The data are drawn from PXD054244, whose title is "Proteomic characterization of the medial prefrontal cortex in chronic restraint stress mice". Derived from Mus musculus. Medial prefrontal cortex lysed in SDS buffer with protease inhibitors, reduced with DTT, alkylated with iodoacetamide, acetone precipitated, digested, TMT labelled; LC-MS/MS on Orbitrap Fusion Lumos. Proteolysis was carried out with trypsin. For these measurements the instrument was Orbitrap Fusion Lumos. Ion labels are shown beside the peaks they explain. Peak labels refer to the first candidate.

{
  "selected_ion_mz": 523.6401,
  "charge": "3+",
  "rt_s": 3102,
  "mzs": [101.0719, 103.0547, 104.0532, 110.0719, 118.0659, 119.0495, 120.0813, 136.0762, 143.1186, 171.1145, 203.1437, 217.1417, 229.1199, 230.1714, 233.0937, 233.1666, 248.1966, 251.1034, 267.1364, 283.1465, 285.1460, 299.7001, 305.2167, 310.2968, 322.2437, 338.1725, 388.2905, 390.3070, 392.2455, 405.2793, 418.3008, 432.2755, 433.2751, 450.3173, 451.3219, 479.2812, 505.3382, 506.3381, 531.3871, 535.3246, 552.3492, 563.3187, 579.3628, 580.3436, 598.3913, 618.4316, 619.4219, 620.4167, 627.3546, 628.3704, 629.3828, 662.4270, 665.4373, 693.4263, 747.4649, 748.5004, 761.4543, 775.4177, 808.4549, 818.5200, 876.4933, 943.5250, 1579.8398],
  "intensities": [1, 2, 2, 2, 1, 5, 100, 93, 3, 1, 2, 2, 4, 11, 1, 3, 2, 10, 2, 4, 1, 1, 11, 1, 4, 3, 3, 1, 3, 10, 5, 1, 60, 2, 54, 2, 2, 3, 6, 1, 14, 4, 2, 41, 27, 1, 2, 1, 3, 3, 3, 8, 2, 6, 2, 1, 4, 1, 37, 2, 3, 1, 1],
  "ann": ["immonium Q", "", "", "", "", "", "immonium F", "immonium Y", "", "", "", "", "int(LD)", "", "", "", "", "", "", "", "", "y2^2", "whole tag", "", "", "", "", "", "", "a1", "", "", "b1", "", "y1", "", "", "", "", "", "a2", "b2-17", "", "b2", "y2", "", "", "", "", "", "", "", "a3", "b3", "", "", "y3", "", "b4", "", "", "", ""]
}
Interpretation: [TMTpro]-QFLDYFK[TMTpro]
Estimated probability: 99%
Not ruled out: none close
Monoisotopic mass: 1567.8896 Da; Mass error: +5.7 ppm; Backbone bonds with an ion: 6 of 6; Observed mass: 1567.898 Da; Order not fixed by the main ion series: none